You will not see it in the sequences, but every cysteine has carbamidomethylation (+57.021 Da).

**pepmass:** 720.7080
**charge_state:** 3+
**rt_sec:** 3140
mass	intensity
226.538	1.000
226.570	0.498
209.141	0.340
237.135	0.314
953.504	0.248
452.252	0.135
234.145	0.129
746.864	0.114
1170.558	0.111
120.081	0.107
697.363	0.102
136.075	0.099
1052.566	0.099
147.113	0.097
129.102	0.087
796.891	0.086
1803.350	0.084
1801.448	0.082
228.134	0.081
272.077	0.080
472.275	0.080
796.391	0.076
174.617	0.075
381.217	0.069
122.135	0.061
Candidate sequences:
* HVVFVDVGHSSTSASVVAFSK, 90%
Formula: C97H150N26O30 | Backbone bonds with an ion: 6 of 20 | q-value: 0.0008 | Protein match: Heat shock protein 70 (FOMPIDRAFT_1025113, S8DVH0) | Protein positions: 196-216
Annotation: 209.14 (a_2) | 237.14 (b_2) | 452.25 (y_4) | 234.15 (y_2) | 746.86 (b_15-H2O(2+)) | 120.08 (Imm-F) | 697.36 (b_6) | 147.11 (y_1) | 129.10 (y_1-H2O) | 796.89 (b_16-H2O(2+) M+1) | 796.39 (b_16-H2O(2+)) | 381.22 (y_3)

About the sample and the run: organism=Fomitopsis pinicola. Shotgun proteomics compared the brown-rot fungus Fomitopsis pinicola grown in solid-state culture on pine wood under normoxia (air) and anoxia (nitrogen). The aim was to characterise the molecular changes, including wood-degrading enzymes, induced by each atmosphere. Proteins were cut into peptides with trypsin. The spectra were recorded on Orbitrap Exploris 480.